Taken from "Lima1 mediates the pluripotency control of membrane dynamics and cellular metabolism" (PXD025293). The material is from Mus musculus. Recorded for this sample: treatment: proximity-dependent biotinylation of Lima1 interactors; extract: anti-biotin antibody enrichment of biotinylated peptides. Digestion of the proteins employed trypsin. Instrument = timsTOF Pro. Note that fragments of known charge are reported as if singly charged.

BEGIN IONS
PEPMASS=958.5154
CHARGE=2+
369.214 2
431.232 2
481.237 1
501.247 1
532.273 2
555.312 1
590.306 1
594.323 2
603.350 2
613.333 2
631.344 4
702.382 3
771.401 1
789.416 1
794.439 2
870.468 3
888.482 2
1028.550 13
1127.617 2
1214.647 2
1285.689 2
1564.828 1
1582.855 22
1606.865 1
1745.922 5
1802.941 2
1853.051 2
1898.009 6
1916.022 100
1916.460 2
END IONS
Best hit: IGYPTVASVPHSIINGYK 0.99
Elemental formula: C89H138N22O25
Monoisotopic mass: 1915.0203 Da
Error: -2.1 ppm
Backbone bonds with an ion: 13 of 17
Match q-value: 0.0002
Source protein: Large ribosomal subunit protein uL10 (Rplp0, P14869)
Residues: 229-246
Neutral mass: 1915.016 Da
Specificity: one end was not made by the enzyme
Marked peaks: 369.214 int. PTVA, 431.232 b4, 481.237 y4, 532.273 b5, 555.312 y10-H2O++, 594.323 y5, 603.350 a6, 613.333 b6-H2O, 631.344 b6, 702.382 b7, 771.401 b8-H2O, 789.416 b8, 794.439 y7, 870.468 b9-H2O, 888.482 b9, 1028.550 y9, 1127.617 y10, 1214.647 y11, 1285.689 y12, 1582.855 y15, 1606.865 b16, 1745.922 y16, 1802.941 y17, 1916.022 p